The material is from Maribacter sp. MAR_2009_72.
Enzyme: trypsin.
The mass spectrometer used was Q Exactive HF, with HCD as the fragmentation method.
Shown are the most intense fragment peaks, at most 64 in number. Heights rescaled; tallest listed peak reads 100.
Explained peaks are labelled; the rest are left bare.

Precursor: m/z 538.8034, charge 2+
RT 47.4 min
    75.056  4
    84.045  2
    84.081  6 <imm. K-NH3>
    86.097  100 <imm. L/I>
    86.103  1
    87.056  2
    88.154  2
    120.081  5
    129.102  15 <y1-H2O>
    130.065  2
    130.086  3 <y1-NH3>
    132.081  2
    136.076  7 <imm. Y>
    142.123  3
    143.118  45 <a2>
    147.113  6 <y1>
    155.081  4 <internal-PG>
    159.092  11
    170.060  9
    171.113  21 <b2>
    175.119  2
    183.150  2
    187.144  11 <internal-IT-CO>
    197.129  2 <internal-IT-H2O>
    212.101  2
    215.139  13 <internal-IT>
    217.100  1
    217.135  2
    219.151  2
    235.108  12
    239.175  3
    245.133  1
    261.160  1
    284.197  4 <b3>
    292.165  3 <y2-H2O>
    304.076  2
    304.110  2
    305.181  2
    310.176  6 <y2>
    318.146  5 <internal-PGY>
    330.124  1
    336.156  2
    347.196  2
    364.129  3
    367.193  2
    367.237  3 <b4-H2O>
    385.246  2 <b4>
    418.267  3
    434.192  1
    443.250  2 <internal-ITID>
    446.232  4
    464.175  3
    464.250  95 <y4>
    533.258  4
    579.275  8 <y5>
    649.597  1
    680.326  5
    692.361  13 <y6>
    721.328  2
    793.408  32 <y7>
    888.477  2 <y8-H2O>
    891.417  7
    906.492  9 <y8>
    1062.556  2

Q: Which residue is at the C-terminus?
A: Lysine [K].

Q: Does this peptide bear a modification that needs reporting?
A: No, there is none to report.

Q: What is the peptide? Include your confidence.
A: GIITIDPGYK (firm)

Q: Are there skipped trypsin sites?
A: It has none.